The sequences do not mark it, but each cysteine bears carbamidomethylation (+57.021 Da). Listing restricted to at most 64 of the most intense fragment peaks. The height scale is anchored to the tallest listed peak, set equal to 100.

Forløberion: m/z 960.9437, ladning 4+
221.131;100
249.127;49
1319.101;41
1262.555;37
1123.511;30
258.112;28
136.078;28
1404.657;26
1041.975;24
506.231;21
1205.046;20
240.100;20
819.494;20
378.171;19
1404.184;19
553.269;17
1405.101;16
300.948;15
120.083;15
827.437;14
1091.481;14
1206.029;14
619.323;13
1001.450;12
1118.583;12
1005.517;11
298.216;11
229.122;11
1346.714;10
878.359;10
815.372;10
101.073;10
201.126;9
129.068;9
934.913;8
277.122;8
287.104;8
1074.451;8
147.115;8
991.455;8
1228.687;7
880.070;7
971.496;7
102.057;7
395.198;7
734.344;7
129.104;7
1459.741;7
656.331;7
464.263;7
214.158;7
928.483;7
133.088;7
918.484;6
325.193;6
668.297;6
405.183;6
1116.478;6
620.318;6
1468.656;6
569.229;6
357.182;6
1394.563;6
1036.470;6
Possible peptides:
- TFEQIDGNEGLLDYYTLLHSHYDDWFDQYDK 99%
PTMs: none
Chemical formula: C176H238N40O58
Precursor error: +14.4 ppm
Share of listed intensity explained: 70%
Protein's organism: Carnobacterium divergens
Neutral mass: 3839.746 Da
Peak annotations: y1+ (147.115), y4+ (553.269), y5+ (668.297), y6+ (815.372), y7+ (1001.450), y8+ (1116.478), y10+ (1394.563), y13++ (878.359), y14++ (934.913), y15++ (991.455), y16++ (1041.975), y17++ (1123.511), y18++ (1205.046), y19++ (1262.555), y20++ (1319.101), y25+++ (1036.470), b2+ (249.127), b3+ (378.171), b4+ (506.231), b5+ (619.323), b6+ (734.344), b10+ (1091.481), y1-H2O+ (129.104), b10-NH3+ (1074.451), a2+ (221.131), int. ID-CO (201.126), int. ID (229.122), int. EQ-H2O (240.100), int. EQ (258.112), int. FE (277.122), int. DGN (287.104), int. QID (357.182), int. FEQ (405.183), Imm-Q (101.073), Imm-E (102.057), Imm-F (120.083), Imm-Y (136.078)

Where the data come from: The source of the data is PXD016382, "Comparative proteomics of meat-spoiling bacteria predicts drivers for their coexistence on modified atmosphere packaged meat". The sample: material: bacterial cells; medium: meat simulation medium; time: exponential growth phase. Proteolysis was carried out with trypsin. For these measurements the instrument was Q Exactive HF-X and fragmentation was done by HCD.